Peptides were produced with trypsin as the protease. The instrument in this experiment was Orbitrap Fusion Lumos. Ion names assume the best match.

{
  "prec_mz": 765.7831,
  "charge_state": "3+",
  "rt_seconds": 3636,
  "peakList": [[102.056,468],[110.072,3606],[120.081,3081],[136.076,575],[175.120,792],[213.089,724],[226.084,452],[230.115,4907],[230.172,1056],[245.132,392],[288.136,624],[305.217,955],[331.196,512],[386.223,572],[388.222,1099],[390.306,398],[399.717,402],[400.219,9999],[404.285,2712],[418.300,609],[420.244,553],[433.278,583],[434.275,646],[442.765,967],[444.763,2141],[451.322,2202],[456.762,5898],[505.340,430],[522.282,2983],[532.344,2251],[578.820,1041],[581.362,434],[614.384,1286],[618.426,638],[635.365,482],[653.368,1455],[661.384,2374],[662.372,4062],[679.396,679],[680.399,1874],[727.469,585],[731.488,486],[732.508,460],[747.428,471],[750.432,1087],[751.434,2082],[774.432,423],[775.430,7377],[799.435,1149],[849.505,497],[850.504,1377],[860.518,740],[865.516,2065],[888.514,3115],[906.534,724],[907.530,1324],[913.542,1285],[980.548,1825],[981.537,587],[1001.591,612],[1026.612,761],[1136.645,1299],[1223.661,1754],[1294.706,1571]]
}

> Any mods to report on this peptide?
Yes, this peptide has a TMTpro tag on the N-terminus and a TMTpro tag on K14.

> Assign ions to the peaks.
451.322: y1 +K(tmtpro); 614.384: y2 +Y; 727.469: y3 +L; 913.542: y5 +GE; 1026.612: y6 +I; 420.244: b1 +(tmtpro)-D; 662.372: b3 +LE; 799.435: b4 +H; 400.219: b4(2+); 456.762: b5(2+) +L; 522.282: b6(2+) +M; 578.820: b7(2+) +L; 635.365: b8(2+) +L; 505.340: a2; 102.056: imm(E); 110.072: imm(H); 136.076: imm(Y); 305.217: intact tag

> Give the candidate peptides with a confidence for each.
(tmtpro)-DLEHLMLLIGELYK(tmtpro)
Confidence: confident
Probable second peptide in the scan: (tmtpro)-VQENLLASGVDLVTYITR (3+, m/z 765.77): 175.120: y1; 532.344: b2; 653.368: y5; 661.384: b3; 775.430: b4; 865.516: y7; 888.514: b5; 980.548: y8; 1223.661: y11; 1294.706: y12